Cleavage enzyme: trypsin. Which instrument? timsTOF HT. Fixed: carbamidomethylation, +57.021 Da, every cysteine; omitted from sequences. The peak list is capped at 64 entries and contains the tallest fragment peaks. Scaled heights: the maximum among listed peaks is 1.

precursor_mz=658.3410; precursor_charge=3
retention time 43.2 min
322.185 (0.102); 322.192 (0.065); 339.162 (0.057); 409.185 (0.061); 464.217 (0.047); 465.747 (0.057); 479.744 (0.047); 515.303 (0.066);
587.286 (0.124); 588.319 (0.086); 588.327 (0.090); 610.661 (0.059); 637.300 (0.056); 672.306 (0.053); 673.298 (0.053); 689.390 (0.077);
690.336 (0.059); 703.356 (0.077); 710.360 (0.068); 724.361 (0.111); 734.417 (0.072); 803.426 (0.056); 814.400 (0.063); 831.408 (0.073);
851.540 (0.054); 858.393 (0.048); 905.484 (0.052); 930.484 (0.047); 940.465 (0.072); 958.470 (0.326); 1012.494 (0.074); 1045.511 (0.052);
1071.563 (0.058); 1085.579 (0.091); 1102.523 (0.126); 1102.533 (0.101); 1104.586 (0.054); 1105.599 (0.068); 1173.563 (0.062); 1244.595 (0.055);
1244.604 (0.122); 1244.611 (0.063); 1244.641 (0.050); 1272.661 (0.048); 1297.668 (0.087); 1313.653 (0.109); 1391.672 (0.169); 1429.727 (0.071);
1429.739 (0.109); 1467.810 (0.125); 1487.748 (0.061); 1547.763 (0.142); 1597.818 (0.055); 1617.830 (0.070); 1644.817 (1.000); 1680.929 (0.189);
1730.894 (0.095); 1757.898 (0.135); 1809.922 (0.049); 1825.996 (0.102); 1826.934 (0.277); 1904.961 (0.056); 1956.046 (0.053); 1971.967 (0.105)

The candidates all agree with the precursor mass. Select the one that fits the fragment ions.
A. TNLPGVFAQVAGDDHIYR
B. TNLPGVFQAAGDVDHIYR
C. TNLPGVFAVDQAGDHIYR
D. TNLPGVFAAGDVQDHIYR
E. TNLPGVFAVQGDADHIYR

Option D: TNLPGVFAAGDVQDHIYR. Count the b and y ions that match: 10 for A, 8 for B, 10 for C, 14 for D and 9 for E.

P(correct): 0.99
Ion assignments: y7++ = 465.747, y10++ = 587.286, y4 = 588.327, y5 = 703.356, y6-NH3 = 814.400, y6 = 831.408, y7 = 930.484, y8 = 1045.511, y9 = 1102.523, y10 = 1173.563, y11 = 1244.604, y12 = 1391.672, y14 = 1547.763, b16-H2O = 1617.830, y15 = 1644.817, y16 = 1757.898